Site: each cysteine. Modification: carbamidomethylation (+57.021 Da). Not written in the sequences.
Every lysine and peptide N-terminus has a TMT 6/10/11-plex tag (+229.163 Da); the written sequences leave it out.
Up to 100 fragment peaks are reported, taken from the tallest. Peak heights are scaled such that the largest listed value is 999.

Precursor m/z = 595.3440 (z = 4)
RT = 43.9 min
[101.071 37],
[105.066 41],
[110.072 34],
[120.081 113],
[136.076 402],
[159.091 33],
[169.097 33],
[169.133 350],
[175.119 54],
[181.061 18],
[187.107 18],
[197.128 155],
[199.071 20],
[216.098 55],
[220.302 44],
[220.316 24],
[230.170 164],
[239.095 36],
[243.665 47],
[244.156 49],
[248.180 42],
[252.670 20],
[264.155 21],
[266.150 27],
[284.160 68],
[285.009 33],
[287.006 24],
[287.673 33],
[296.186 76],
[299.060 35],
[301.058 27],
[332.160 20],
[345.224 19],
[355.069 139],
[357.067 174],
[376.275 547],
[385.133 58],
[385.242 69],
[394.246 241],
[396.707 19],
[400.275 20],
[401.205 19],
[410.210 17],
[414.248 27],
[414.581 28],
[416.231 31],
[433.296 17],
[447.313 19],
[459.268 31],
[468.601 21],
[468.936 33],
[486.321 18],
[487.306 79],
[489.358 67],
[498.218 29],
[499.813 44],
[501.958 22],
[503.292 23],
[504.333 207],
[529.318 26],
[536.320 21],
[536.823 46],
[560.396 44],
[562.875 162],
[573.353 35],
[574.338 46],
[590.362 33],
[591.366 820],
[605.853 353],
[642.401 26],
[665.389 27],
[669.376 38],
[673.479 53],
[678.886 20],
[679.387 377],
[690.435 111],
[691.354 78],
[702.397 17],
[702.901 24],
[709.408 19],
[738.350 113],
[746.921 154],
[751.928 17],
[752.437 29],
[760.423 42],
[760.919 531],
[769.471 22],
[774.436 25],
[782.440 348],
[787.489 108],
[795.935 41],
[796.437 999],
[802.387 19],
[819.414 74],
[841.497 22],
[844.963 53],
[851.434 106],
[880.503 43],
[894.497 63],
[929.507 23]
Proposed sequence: GEILTVRPDFYAPVSQK
Assignment confidence: 99%
Not ruled out: none in contention
Modifications: only the fixed ones
Molecular formula: C104[13C]8H178N24[15N]2O30
Calculated monoisotopic mass: 2377.3411 Da
Precursor error: +2.4 ppm
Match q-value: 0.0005
Measured neutral mass: 2377.347 Da
Fragment assignments:
101.071  imm. Q
120.081  imm. F
136.076  imm. Y
169.097  int(AP)
169.133  int(PV-CO)
187.107  int(VS)
197.128  int(PV)
216.098  int(SQ)
230.170  whole tag
244.156  y2-NH3 2+
252.670  y2 2+
266.150  int(PVS-H2O)
284.160  int(PVS)
287.673  y3-NH3 2+
296.186  y3 2+
332.160  int(YAP)
376.275  y1
385.242  y5-H2O 2+
394.246  y5 2+
416.231  b2
486.321  y2-H2O
487.306  y2-NH3
499.813  b7 2+
504.333  y2
529.318  b3
573.353  y3-H2O
574.338  y3-NH3
591.366  y3
605.853  b9 2+
642.401  b4
679.387  b10 2+
690.435  y4
760.919  b11 2+
769.471  y5-H2O
787.489  y5
796.437  b12 2+
841.497  y6-NH3
844.963  b13 2+
894.497  b14 2+
929.507  b15-NH3 2+

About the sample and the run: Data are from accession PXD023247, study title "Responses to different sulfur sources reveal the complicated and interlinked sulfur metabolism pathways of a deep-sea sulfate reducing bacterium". Sampled organism(s): Oceanidesulfovibrio marinus. Protein cleavage by trypsin. Setup: Q Exactive Plus, HCD.